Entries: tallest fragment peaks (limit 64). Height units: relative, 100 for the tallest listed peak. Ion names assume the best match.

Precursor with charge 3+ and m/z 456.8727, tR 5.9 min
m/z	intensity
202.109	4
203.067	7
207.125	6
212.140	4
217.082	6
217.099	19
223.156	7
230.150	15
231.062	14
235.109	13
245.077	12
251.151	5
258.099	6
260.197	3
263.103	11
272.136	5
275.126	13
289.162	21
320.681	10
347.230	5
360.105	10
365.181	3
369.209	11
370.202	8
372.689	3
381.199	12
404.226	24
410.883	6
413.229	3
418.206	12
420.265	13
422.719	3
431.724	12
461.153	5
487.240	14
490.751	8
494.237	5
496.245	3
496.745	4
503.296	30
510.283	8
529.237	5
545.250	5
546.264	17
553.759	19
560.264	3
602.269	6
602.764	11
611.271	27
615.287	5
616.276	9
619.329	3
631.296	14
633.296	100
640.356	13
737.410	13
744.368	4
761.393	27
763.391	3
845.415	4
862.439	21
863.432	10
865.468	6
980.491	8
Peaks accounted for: 289.162 y(2); 418.206 y(3); 546.264 y(4); 633.296 y(5); 761.393 y(6); 381.199 y(6)^2; 862.439 y(7); 431.724 y(7)^2; 496.245 y(8)^2; 553.759 y(9)^2; 611.271 y(10)^2; 263.103 b(2); 272.136 y(2)-NH3; 529.237 y(4)-NH3; 615.287 y(5)-H2O; 616.276 y(5)-NH3; 744.368 y(6)-NH3; 372.689 y(6)-NH3^2; 845.415 y(7)-NH3; 422.719 y(7)-H2O^2; 487.240 y(8)-H2O^2; 545.250 y(9)-NH3^2; 602.269 y(10)-H2O^2; 602.764 y(10)-NH3^2; 235.109 a(2); 203.067 DD-CO internal; 212.140 TK-H2O internal; 217.082 DE-CO internal; 230.150 TK internal; 231.062 DD internal; 245.077 DE internal; 360.105 DDE internal; 461.153 DDET internal; 496.745 y(8)^2 isotope
Best match: FDDETKSQENR
Est. probability: 0.99
Mods: none
Formula: C55H85N17O24
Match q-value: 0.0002

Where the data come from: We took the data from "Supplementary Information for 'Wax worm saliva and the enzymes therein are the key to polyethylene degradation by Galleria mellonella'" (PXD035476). Organism: Galleria mellonella. Conditions of this sample: material: saliva; time: larva; medium: beeswax. The protein sample was treated with trypsin for digestion. MS/MS acquired on Q Exactive HF.